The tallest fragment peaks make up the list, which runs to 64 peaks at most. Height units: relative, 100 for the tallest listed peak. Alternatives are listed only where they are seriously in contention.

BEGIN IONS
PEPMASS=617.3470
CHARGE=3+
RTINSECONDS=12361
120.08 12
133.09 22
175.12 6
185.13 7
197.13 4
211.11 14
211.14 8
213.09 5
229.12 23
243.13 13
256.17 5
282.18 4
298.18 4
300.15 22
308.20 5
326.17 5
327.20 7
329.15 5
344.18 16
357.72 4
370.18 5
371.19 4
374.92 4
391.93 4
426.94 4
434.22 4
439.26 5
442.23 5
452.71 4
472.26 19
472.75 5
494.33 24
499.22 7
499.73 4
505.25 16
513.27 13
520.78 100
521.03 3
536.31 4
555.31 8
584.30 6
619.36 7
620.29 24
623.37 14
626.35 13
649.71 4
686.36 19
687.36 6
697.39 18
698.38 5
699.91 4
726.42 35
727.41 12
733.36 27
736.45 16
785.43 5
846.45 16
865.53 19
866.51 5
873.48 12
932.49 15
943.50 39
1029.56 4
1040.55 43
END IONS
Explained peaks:
- 175.12: y1 +R
- 434.22: y3 +VC[Carbamidomethyl]
- 505.25: y4 +A
- 620.29: y5 +D
- 733.36: y6 +L
- 846.45: y7 +L
- 943.50: y8 +P
- 472.26: y8^2
- 1040.55: y9 +P
- 520.78: y9^2
- 229.12: b2 +LD
- 300.15: b3 +A
- 371.19: b4 +A
- 442.23: b5 +A
- 555.31: b6 +L
- 626.35: b7 +A
- 697.39: b8 +A
- 211.11: b2-H2O
- 185.13: internal AL
- 211.14: internal LP
- 256.17: internal AAL
- 282.18: internal ALP
- 308.20: internal LPP
- 327.20: internal AAAL
- 329.15: internal DAAA
- 439.26: internal PLLD
- 536.31: internal PPLLD
Possible peptides: {"LDAAALAALPPLLDAVC[Carbamidomethyl]R": "99%"}
Mods: carbamidomethylation on C17; Share of listed intensity explained: 56%; Bonds covered: 15 of 17; Source protein: Cardiotrophin-1 (CTF1, Q16619); Residues: 89-106; Taxon: Homo sapiens; Measured neutral mass: 1849.019 Da; Order not shown by the fragments: L1-D2, V16-C17

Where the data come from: The sample was sourced from Homo sapiens. Experimental condition: material: prostate tissue, FFPE radical prostatectomy; extract: whole cell protein extract, FASP digest; method: super-SILAC spike-in, SAX fractionation, Q Exactive. Enzyme: trypsin. These are HCD spectra.